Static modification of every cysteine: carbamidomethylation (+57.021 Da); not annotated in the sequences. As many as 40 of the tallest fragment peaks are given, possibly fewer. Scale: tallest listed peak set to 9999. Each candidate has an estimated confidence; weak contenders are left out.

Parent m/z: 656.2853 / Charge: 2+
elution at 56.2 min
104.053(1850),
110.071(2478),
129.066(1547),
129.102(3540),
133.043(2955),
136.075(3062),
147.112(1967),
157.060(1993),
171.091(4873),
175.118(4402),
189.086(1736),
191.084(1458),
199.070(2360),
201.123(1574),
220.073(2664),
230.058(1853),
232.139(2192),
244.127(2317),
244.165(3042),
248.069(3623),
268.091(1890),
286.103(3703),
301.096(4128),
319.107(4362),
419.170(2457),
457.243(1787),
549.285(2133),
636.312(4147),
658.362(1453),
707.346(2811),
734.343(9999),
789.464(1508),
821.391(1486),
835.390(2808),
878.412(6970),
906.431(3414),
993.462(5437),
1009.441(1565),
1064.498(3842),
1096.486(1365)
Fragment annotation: 175.118 -> y1, 232.139 -> y2, 734.343 -> y6, 835.390 -> y7, 906.431 -> y8, 993.462 -> y9, 1064.498 -> y10, 248.069 -> b2, 319.107 -> b3, 230.058 -> b2-H2O, 301.096 -> b3-H2O, 133.043 -> a1, 220.073 -> a2
ID: CSASATPEFEGR
Confidence in the match: secure, 99%
Matched intensity: 44%
Bond coverage: 7 of 11
Taxon: Homo sapiens
Precursor neutral mass: 1310.556 Da
Order taken from the database: C1-S2, P7-E10

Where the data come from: The sample material stems from Homo sapiens. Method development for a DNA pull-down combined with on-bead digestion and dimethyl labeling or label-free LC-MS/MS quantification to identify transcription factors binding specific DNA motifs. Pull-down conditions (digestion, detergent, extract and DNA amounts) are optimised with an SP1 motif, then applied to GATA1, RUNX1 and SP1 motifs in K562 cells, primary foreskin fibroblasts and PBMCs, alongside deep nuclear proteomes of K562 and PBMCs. The sample: strain: K562; treatment: none (nuclear proteome); extract: nuclear extract, FASP digest; method: label-free, UPS2 spike-in. Peptides were fragmented with HCD.